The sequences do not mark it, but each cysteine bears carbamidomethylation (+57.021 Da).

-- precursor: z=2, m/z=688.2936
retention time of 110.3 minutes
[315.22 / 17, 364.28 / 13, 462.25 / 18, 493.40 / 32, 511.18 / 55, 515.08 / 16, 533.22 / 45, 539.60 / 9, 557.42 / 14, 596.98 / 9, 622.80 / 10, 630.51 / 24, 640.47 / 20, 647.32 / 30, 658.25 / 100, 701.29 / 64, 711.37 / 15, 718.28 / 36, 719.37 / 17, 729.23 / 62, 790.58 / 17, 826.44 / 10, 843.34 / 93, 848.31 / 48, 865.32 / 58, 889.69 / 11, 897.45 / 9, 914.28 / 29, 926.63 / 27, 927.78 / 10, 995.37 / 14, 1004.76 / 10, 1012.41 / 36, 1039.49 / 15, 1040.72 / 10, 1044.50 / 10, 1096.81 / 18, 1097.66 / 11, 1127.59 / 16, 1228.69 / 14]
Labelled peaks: y3+ (364.28) | y4+ (511.18) | y5+ (658.25) | y6+ (729.23) | y7+ (843.34) | y8+ (914.28) | b3+ (315.22) | b4+ (462.25) | b5+ (533.22) | b6+ (647.32) | b7+ (718.28) | b8+ (865.32) | b9+ (1012.41) | b10+ (1127.59) | y6-H2O+ (711.37) | y9-NH3+ (1044.50) | b5-H2O+ (515.08) | b7-NH3+ (701.29) | b8-NH3+ (848.31) | b9-NH3+ (995.37) | b7+ isotope (719.37)
Hits:
  GEQFANAFFDTE	0.99
Modified residues: none; Formula: C62H82N14O22; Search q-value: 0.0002; Taxon: Schizosaccharomyces pombe; Order not shown by the fragments: G1-Q3, T11-E12

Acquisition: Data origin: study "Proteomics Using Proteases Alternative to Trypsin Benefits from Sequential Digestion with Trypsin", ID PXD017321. Material from Schizosaccharomyces pombe OY26 was analysed. Spectra from LTQ Orbitrap Elite, fragmentation method CID. Fragments were measured at unit resolution, so match them within 0.5 m/z.